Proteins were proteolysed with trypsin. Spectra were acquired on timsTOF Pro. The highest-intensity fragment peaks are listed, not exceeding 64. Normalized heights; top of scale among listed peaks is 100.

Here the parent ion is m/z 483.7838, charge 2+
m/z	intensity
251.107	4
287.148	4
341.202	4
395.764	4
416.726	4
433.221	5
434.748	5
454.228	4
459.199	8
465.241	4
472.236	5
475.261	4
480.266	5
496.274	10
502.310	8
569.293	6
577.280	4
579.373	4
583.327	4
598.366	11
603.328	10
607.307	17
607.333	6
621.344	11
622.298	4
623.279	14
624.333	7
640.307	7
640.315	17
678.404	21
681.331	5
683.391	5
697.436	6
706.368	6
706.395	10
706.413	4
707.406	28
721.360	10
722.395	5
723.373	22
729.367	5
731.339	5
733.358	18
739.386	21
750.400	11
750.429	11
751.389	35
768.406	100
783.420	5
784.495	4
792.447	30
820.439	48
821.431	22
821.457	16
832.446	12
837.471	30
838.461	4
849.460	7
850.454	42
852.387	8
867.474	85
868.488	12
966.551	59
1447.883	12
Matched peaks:
* 465.241 = y4
* 621.344 = y5 +R
* 768.406 = y6 +F
* 867.474 = y7 +V
* 502.310 = b4
* 706.395 = b6 +GF
* 820.439 = b7 +N
* 751.389 = y6-NH3
* 850.454 = y7-NH3
* 678.404 = a6
* 792.447 = a7
* 475.261 = precursor-NH3^2+
Match: VVFRGFNK
Probability correct: 0.90
Elemental formula: C46H71N13O10
Monoisotopic mass: 965.5447 Da
Mass error: +8.6 ppm
Matched intensity: 43%
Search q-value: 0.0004
Protein: Fibroin 2C (A0A8K1W4D4)
Residues: 76-83
Measured neutral mass: 965.553 Da
Order not shown by the fragments: G5-F6